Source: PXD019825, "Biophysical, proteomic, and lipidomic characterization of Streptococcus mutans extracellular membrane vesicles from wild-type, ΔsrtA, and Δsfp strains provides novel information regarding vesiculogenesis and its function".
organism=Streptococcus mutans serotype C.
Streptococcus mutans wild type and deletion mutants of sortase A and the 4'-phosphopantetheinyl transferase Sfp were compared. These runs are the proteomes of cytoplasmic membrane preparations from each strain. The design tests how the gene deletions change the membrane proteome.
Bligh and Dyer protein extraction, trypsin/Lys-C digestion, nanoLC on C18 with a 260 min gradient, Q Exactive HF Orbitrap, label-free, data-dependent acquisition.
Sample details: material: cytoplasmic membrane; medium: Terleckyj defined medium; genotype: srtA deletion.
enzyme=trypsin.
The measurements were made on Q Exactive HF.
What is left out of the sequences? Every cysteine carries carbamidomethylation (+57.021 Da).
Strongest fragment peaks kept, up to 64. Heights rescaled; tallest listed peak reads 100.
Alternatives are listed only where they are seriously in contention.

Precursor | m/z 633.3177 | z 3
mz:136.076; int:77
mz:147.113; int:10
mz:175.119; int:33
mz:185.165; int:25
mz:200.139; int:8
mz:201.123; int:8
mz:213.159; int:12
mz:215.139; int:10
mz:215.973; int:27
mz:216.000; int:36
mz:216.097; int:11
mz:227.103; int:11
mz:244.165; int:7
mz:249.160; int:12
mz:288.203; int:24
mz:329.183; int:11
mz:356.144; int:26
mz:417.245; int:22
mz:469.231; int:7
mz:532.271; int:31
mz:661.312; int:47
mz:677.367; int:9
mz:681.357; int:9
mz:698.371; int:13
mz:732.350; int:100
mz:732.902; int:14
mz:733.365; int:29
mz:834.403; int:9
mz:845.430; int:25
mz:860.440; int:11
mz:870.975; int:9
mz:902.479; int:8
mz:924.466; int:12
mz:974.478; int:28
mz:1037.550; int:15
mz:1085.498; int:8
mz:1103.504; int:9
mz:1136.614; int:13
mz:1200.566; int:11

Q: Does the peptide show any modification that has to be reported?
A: None to report.

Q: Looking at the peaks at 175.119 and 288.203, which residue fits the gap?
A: They sit 113.084 apart, and that matches leucine or isoleucine (L/I) (residue mass 113.084).

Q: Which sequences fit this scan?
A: VLEENLPEEIAEDEIR, confident

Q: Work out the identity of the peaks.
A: 175.12 = y1, 185.17 = a2, 213.16 = b2, 227.10 = int PE, 288.20 = y2, 356.14 = int PEE, 417.25 = y3, 469.23 = int LPEE, 532.27 = y4, 661.31 = y5, 698.37 = b6, 732.35 = y6, 845.43 = y7, 924.47 = b8, 974.48 = y8, 1085.50 = y9-H2O, 1103.50 = y9, 1200.57 = y10

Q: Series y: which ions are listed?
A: y1, y2, y3, y4, y5, y6, y7, y8, y9 and y10.